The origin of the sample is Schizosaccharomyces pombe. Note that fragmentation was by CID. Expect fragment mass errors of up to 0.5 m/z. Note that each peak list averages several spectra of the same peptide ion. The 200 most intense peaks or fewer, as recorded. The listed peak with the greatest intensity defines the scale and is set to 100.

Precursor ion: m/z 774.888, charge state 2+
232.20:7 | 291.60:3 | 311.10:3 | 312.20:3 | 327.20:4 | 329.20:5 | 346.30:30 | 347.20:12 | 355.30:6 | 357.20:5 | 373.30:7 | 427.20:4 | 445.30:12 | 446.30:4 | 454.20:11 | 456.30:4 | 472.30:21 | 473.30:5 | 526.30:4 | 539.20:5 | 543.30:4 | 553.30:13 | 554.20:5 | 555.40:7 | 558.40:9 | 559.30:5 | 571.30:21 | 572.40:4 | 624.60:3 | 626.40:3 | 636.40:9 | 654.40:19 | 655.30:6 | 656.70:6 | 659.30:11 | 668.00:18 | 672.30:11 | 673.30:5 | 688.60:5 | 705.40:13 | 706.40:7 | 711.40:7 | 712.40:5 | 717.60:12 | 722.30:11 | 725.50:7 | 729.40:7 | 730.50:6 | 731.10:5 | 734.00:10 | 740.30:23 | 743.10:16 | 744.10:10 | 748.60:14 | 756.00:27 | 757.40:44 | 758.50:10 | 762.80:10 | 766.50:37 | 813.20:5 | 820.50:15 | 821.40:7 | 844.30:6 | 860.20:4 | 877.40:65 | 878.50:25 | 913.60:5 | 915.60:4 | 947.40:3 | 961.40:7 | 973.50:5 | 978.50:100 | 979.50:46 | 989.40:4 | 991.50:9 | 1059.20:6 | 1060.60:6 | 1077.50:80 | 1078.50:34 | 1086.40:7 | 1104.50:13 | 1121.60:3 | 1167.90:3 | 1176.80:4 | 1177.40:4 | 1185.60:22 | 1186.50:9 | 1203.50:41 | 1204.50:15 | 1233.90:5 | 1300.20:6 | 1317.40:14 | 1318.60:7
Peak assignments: y2 (232.20), y3 (346.30), y4 (445.30), y5 (558.40), y6 (705.40), y7 (820.50), y8 (877.40), y9 (978.50), y10 (1077.50), y13++ (668.00), b4 (373.30), b5 (472.30), b6 (571.30), b7 (672.30), b8 (729.40), b9 (844.30), b10 (991.50), b11 (1104.50), b12 (1203.50), y3-NH3 (329.20), y4-H2O (427.20), y9-NH3 (961.40), y10-NH3 (1060.60), b4-H2O (355.30), b5-H2O (454.20), b6-H2O (553.30), b7-H2O (654.40), b8-H2O (711.40), b10-H2O (973.50), b12-H2O (1185.60), a6 (543.30), y4 isotope (446.30), b5 isotope (473.30), b6-H2O isotope (554.20), b6 isotope (572.40), b7-H2O isotope (655.30), b7 isotope (673.30), y6 isotope (706.40), y7 isotope (821.40), y8 isotope (878.50), y9 isotope (979.50), y10 isotope (1078.50), b12-H2O isotope (1186.50), b12 isotope (1204.50)
Top candidate: VDTGVVTGDM(ox)LVNGR, firm, 99%
Source protein: Brefeldin A resistance protein (bfr1, P41820)
Species: Schizosaccharomyces pombe
Residues the ladder does not order: V1-D2, T3-G4, G14-R15